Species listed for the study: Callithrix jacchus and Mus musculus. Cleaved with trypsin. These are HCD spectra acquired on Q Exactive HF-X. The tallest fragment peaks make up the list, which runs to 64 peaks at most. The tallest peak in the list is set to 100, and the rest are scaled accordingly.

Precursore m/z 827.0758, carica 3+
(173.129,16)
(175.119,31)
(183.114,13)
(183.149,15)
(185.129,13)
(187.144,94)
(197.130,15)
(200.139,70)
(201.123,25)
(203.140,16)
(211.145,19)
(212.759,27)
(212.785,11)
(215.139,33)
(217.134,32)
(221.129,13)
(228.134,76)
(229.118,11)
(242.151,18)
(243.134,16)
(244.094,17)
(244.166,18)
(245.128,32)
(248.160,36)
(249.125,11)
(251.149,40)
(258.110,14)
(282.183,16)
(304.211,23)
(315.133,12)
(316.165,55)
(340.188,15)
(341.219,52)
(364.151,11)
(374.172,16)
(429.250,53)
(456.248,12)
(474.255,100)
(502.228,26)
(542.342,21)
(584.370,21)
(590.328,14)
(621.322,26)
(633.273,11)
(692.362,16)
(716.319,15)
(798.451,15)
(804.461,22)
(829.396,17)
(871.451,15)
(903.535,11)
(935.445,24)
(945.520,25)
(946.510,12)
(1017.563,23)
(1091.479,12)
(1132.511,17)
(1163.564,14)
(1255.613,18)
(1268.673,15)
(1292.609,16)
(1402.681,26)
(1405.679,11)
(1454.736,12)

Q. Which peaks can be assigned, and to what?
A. y2 +TK = 248.16 | y4 +PE = 474.26 | y5 +F = 621.32 | y6 +A = 692.36 | y8 +NE = 935.45 | y10 +DL = 1163.56 | y11 +E = 1292.61 | y12 +I = 1405.68 | b2 +NL = 228.13 | b3 +I = 341.22 | y4-H2O = 456.25 | y4-NH3++ = 229.12 | a2 = 200.14 | internal AFP = 316.17 | internal PFE = 374.17 | internal PFEQ = 502.23 | internal PFEQM = 633.27

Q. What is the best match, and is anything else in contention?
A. NLIPFEQMTIEDLNEAFPETK
Conf.: 0.99

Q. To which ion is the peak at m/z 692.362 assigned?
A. m/z 692.362 is due to y6, that is, the last 6 residues (AFPETK), charge 1+.

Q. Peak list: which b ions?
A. b2 and b3.

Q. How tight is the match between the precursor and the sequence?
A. Since the calculated m/z is 827.0736, the error works out to +2.7 ppm.

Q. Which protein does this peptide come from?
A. Uncharacterized protein (A0A2R8MQV9, Callithrix jacchus), residues 124 to 144; number of other genes with the same peptide: 3.